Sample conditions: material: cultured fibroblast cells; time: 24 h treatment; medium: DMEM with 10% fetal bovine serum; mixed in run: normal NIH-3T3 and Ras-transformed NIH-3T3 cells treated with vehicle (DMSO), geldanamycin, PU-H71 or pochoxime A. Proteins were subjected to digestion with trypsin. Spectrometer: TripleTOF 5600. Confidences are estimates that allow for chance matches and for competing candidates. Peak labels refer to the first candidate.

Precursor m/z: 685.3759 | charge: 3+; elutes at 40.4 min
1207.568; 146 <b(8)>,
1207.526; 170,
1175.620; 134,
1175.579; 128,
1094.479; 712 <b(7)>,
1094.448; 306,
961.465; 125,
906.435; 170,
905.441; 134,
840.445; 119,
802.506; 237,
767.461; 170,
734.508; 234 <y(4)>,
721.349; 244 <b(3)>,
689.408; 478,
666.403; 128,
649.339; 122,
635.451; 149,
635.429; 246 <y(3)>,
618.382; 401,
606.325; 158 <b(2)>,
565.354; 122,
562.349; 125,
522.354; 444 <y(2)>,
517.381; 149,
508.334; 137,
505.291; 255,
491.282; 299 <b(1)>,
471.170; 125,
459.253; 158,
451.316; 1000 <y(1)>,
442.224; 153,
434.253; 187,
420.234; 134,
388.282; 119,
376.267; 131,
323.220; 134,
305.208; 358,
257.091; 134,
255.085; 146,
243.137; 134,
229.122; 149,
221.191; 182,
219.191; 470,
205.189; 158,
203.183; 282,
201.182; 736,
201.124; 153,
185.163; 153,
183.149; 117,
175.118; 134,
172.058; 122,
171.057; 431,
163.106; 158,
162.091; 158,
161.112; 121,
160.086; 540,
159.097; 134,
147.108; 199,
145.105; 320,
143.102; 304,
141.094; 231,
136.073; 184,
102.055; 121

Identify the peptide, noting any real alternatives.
{"(+304.21)-WDDSGNDIIVLAK(+304.21)": "strong"}